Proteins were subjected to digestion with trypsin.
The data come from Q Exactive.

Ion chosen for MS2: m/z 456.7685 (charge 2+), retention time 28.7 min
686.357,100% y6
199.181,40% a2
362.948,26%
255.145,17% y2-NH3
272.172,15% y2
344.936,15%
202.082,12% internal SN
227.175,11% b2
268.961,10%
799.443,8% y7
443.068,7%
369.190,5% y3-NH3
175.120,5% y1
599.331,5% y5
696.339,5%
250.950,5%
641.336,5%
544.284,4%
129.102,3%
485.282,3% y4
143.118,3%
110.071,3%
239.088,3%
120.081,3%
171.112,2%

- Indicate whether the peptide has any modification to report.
  None to report.

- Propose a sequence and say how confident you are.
  * LLSNVNPR - 99%

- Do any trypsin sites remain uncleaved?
  The peptide contains none.